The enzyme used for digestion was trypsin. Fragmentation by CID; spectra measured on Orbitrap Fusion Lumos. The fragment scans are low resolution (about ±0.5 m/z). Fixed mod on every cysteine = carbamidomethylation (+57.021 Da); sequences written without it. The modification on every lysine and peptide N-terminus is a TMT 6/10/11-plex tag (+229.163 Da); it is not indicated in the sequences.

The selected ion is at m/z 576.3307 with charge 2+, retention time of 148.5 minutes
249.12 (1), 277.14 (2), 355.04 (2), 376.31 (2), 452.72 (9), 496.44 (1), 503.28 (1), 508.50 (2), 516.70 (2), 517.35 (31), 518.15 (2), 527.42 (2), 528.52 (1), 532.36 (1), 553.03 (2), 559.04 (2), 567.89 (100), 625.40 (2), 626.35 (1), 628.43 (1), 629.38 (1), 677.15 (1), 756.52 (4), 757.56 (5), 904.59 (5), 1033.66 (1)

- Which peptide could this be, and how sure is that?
  ALLTQFET
Confidence: 0.98
Not ruled out: n/a

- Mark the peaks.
  b(5): 756.52
b(3): 527.42
b(4): 628.43
y(2): 249.12

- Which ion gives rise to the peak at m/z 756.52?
  Ion: b(5). m/z: 756.52. Corresponds to the first 5 residues (ALLTQ), charge 1+.

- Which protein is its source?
  PWWP domain-containing protein 2A (PWWP2A, Q96N64), residues 748 to 755.

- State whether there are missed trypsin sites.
  None were missed.